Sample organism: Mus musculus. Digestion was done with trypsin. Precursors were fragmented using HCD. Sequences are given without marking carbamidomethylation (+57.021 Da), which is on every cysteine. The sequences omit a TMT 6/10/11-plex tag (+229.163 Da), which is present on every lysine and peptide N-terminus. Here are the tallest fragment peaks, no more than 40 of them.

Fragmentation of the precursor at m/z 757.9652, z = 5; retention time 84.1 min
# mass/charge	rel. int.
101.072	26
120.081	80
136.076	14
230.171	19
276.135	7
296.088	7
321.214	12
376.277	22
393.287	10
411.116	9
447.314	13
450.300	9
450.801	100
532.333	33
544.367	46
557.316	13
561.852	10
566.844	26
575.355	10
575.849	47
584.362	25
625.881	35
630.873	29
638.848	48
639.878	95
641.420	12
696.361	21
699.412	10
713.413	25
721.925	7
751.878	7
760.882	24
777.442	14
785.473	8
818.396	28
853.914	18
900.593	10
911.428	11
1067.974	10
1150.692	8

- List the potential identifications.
  KVVDYSQFQES[Phospho]DDADEDYGRDSGPPAK, almost certain

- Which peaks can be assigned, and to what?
  450.801	b4 2+
639.878	b7 2+
120.081	imm. F
638.848	y10 2+
575.849	b6 2+
544.367	y3
532.333	b5 2+
630.873	b7-H2O 2+
818.396	y13 2+
101.072	imm. Q
566.844	b6-H2O 2+
713.413	b8 2+
760.882	y12 2+
376.277	y1
696.361	y11 2+
230.171	tag ion
853.914	y14 2+
136.076	imm. Y
777.442	b9 2+
557.316	y9 2+
447.314	y2
321.214	y4 2+
641.420	y4
911.428	y15 2+
900.593	b4
1067.974	y18-H3PO4 2+
393.287	b3 2+
1150.692	b6
785.473	y6
276.135	int QF
751.878	y12-H2O 2+

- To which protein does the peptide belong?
  Nuclear ubiquitous casein and cyclin-dependent kinase substrate 1 (Nucks1, Q80XU3), residues 9 to 35.

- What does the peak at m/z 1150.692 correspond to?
  The ion observed at m/z 1150.692 is b6. It represents the first 6 residues (KVVDYS), charge 1+.

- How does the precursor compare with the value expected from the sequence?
  m/z calculated: 757.9616. Resulting error: +4.8 ppm.

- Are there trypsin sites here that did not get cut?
  2 (after K1 and R20).